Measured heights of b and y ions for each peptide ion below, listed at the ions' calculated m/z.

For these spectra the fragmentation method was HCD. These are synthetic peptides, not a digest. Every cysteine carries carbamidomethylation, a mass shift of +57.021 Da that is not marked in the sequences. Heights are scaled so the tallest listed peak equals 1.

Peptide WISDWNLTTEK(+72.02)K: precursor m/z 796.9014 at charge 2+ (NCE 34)
-----
1293.632  1.00 y10
347.229  0.46 y2
678.367  0.39 y5
577.319  0.31 y4
905.494  0.31 y7
791.451  0.25 y6
1091.573  0.25 y8
300.171  0.20 b2
147.113  0.19 y1
1206.600  0.13 y9
1406.716  0.12 y11
476.271  0.10 y3
387.203  0.04 b3
502.230  0.03 b4
-----

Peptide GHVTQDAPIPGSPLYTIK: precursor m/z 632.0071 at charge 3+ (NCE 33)
-----
975.551  1.00 y9
709.326  0.96 b7
488.279  0.37 y9^2+
638.289  0.30 b6
734.445  0.26 y6
878.498  0.25 y8
919.463  0.16 b9
355.167  0.12 b7^2+
294.156  0.12 b3
821.477  0.11 y7
403.693  0.11 b8^2+
195.088  0.09 b2
524.308  0.09 y4
319.648  0.08 b6^2+
147.113  0.07 y1
361.245  0.06 y3
806.379  0.05 b8
395.204  0.05 b4
523.262  0.05 b5
260.197  0.04 y2
1185.688  0.04 y11
367.726  0.03 y6^2+
637.392  0.03 y5
1088.635  0.02 y10
262.135  0.02 b5^2+
411.242  0.01 y7^2+
-----

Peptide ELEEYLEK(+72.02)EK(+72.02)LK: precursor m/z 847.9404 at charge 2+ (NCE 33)
-----
918.514  1.00 y6
1194.662  0.85 y8
1031.598  0.78 y7
147.113  0.51 y1
789.472  0.49 y5
243.134  0.46 b2
589.356  0.37 y4
1452.747  0.37 y10
460.313  0.36 y3
1323.704  0.31 y9
372.177  0.24 b3
260.197  0.21 y2
501.219  0.19 b4
-----

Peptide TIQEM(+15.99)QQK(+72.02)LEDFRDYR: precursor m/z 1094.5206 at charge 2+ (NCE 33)
-----
338.182  1.00 y2
175.119  0.45 y1
756.379  0.33 y5
453.209  0.07 y3
215.139  0.07 b2
871.406  0.06 y6
1850.859  0.06 b14
-----

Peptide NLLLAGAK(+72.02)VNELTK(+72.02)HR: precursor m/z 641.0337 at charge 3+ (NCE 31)
-----
228.134  1.00 b2
341.218  0.97 b3
734.399  0.95 y12^2+
969.511  0.62 y7
790.941  0.48 y13^2+
175.119  0.47 y1
312.178  0.41 y2
1068.580  0.39 y8
613.342  0.37 y4
698.881  0.34 y11^2+
855.468  0.32 y6
726.426  0.31 y5
512.294  0.22 y3
847.483  0.22 y14^2+
534.793  0.15 y8^2+
485.259  0.13 y7^2+
1396.754  0.13 y11
670.370  0.10 y10^2+
454.302  0.09 b4
634.852  0.07 y9^2+
1467.791  0.04 y12
1268.696  0.04 y9
1339.733  0.03 y10
1066.625  0.03 b10
805.462  0.01 b14^2+
256.651  0.01 y3^2+
-----

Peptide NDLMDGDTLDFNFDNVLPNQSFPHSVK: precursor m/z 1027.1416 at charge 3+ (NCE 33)
-----
1140.580  1.00 y10
343.161  0.59 b3
567.325  0.54 y5
230.077  0.52 b2
1253.664  0.26 y11
570.793  0.15 y10^2+
801.425  0.11 y7
333.213  0.09 y3
714.393  0.08 y6
1043.527  0.08 y9
1581.802  0.06 y14
929.484  0.06 y8
1466.775  0.06 y13
147.113  0.05 y1
995.495  0.05 y17^2+
627.336  0.05 y11^2+
1352.732  0.04 y12
470.272  0.04 y4
589.229  0.04 b5
1090.436  0.04 b10
474.202  0.04 b4
1728.870  0.03 y15
1842.913  0.02 y16
761.277  0.02 b7
1989.982  0.02 y17
862.325  0.02 b8
1417.622  0.02 b25^2+
1351.547  0.01 b12
975.409  0.01 b9
-----

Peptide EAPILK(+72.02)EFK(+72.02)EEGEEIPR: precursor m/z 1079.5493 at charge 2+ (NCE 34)
-----
1434.675  1.00 y11
1305.632  0.89 y10
272.172  0.70 y2
1634.791  0.63 y12
1158.564  0.54 y9
700.362  0.52 y6
958.448  0.51 y8
175.119  0.34 y1
829.405  0.32 y7
1747.875  0.31 y13
385.256  0.28 y3
298.140  0.27 b3
201.087  0.18 b2
514.298  0.16 y4
724.424  0.11 b6
411.224  0.10 b4
524.308  0.09 b5
643.341  0.08 y5
1860.959  0.04 y14
853.467  0.03 b7
-----